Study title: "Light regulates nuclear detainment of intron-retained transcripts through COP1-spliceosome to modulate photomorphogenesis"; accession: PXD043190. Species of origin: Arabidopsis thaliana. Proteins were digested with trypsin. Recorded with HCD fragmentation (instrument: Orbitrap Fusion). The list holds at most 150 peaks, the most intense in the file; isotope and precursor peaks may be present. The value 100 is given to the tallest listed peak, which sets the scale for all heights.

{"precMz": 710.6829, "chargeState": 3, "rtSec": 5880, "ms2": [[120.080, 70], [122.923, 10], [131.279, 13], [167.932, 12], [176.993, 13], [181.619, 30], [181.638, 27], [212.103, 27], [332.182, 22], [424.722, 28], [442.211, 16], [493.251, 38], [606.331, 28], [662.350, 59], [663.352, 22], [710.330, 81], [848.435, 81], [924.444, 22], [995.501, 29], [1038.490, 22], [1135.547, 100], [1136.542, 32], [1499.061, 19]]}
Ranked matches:
1. HGAINLGQGFPNFDGPDFVK, 0.90
Mods: none; Monoisotopic mass: 2129.0330 Da; Error: -2.9 ppm; Matched intensity: 72%; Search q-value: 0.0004; Stretches of unproven order: H1-N5, Q8-G9, F13-D14, G15-K20
Peak annotations:
y6: 662.350
y8: 924.444
y9: 1038.490
y10: 1135.547
b5: 493.251
b6: 606.331
b7^2: 332.182
b9: 848.435
b9^2: 424.722
b10: 995.501
PN internal: 212.103
F immonium: 120.080
y6 iso1: 663.352
y10 iso1: 1136.542